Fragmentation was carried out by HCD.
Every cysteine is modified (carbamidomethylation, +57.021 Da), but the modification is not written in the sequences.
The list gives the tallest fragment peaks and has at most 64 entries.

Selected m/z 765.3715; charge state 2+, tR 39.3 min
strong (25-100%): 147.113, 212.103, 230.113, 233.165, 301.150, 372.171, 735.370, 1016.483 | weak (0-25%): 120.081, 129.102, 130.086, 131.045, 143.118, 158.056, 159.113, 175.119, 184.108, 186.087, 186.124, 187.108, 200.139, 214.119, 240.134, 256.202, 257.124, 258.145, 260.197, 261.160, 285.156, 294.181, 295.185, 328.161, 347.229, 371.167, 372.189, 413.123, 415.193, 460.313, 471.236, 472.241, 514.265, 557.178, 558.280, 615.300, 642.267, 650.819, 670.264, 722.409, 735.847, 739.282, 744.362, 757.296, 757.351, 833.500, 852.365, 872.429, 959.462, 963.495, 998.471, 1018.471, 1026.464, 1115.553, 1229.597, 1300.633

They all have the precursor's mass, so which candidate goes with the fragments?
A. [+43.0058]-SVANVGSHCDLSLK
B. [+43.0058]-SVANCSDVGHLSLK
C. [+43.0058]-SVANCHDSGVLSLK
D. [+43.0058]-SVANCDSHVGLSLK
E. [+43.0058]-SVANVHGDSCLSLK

Answer: A
Matches (b and y ions) = 19 for A, 14 for B, 14 for C, 14 for D and 16 for E.

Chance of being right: 99%
Peak labels:
y1-H2O+: 129.102
y1-NH3+: 130.086
b1+: 131.045
y1+: 147.113
int(AN): 186.087
int(NV-CO): 186.124
b2-H2O+: 212.103
int(NV): 214.119
b2+: 230.113
y2+: 260.197
int(VAN): 285.156
b3+: 301.150
y3+: 347.229
int(HCD): 413.123
b4+: 415.193
y4+: 460.313
b5+: 514.265
y10++: 558.280
y11++: 615.300
y12++: 650.819
y6+: 735.370
y7+: 872.429
y8+: 959.462
y9-H2O+: 998.471
y9+: 1016.483
y10+: 1115.553
y11+: 1229.597
y12+: 1300.633